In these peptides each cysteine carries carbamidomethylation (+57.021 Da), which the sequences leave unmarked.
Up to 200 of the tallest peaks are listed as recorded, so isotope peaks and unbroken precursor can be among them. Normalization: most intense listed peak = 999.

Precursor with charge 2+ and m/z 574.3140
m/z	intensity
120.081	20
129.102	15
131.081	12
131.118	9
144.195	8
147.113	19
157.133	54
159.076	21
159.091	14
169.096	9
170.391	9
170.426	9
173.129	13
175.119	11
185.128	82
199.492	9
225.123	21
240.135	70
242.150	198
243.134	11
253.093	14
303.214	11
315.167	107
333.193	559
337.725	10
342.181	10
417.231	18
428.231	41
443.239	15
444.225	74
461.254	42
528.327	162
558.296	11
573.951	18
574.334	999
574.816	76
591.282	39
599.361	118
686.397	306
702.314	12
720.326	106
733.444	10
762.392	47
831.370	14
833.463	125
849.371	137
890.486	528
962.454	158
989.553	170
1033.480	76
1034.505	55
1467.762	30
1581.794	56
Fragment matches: [(147.113, "y1 +K"), (303.214, "y2 +R"), (528.327, "y4 +PQ"), (599.361, "y5 +A"), (686.397, "y6 +S"), (833.463, "y7 +F"), (417.231, "y7++"), (890.486, "y8 +G"), (989.553, "y9 +V"), (159.076, "b2 +GT"), (315.167, "b4 +VG"), (129.102, "y1-H2O"), (240.135, "b3-H2O"), (444.225, "b5-H2O"), (131.081, "a2"), (169.096, "internal AP"), (120.081, "immonium F")]
Top candidate: GTVGFSAPQRK [0.99]
Chemical formula: C50H82N16O15 | Bonds covered: 8 of 10 | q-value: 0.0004 | Neutral mass: 1146.613 Da | Order taken from the database: G1-T2, P8-Q9

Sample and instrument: Species listed for the study: Spodoptera frugiperda and Trichoplusia ni. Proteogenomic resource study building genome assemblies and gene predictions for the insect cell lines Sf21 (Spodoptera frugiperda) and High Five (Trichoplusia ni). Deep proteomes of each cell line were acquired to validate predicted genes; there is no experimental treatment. Conditions of this sample: strain: High Five; material: cells; extract: tryptic peptides, high pH reversed-phase prefractionated; method: MaxQuant Andromeda peak list, HCD FTMS. Peptides were produced with trypsin as the protease. Fragment m/z values are singly charged equivalents where a charge could be assigned, and as recorded otherwise.